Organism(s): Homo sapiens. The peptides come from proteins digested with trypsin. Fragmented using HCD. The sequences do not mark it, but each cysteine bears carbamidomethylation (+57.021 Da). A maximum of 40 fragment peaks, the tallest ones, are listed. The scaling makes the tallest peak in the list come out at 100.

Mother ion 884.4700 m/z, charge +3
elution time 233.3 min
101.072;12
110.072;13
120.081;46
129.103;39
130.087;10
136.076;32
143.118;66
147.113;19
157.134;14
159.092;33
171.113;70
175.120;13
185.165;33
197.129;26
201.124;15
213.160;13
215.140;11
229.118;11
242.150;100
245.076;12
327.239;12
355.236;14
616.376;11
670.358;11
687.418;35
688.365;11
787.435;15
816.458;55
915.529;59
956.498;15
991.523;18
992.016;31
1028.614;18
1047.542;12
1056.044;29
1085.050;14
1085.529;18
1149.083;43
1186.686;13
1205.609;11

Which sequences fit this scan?
GLALWEAYREFESAIVEAARLEK
ID confidence: 0.99

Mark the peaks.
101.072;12 [n/a]
110.072;13 [n/a]
120.081;46 [Imm-F]
129.103;39 [y(1)-H2O+]
130.087;10 [y(1)-NH3+]
136.076;32 [Imm-Y]
143.118;66 [a(2)+]
147.113;19 [y(1)+]
157.134;14 [n/a]
159.092;33 [Imm-W]
171.113;70 [b(2)+]
175.120;13 [n/a]
185.165;33 [internal IV-CO]
197.129;26 [n/a]
201.124;15 [internal VE-CO]
213.160;13 [internal IV]
215.140;11 [n/a]
229.118;11 [internal VE]
242.150;100 [b(3)+]
245.076;12 [n/a]
327.239;12 [a(4)+]
355.236;14 [b(4)+]
616.376;11 [y(5)+]
670.358;11 [b(6)+]
687.418;35 [y(6)+]
688.365;11 [n/a]
787.435;15 [n/a]
816.458;55 [y(7)+]
915.529;59 [y(8)+]
956.498;15 [n/a]
991.523;18 [y(17)++]
992.016;31 [n/a]
1028.614;18 [y(9)+]
1047.542;12 [y(18)-NH3++]
1056.044;29 [y(18)++]
1085.050;14 [n/a]
1085.529;18 [n/a]
1149.083;43 [y(19)++]
1186.686;13 [y(11)+]
1205.609;11 [n/a]

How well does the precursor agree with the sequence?
Theory gives m/z 884.4658; the error is then +4.8 ppm.

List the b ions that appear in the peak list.
b2, b3, b4 and b6.

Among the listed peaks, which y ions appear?
y1, y5, y6, y7, y8, y9, y11, y17, y18 and y19.